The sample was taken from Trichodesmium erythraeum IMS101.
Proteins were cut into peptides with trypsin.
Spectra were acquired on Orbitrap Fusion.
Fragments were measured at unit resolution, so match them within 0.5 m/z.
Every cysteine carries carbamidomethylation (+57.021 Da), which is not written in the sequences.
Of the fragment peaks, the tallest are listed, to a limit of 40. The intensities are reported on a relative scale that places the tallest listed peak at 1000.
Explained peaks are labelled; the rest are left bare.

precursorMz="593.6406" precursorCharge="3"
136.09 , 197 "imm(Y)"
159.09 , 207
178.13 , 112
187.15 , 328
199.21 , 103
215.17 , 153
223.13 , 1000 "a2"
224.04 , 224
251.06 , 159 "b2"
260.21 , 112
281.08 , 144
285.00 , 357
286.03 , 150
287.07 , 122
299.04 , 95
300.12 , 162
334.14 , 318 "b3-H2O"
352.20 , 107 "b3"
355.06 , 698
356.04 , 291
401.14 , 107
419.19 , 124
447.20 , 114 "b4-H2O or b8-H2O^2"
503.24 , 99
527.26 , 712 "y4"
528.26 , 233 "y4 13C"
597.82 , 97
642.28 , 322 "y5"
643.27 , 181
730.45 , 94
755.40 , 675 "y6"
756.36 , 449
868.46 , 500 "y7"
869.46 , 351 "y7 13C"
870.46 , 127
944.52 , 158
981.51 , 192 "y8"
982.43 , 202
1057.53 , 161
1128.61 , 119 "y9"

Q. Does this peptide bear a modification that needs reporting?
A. No, none to report.

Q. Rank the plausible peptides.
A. SYTLADFLILDHQSR
Reliability: 99%

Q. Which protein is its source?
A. DNA mismatch repair protein MutS (mutS, Q10YG4), residues 306 to 320.

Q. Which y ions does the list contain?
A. y4, y5, y6, y7, y8 and y9.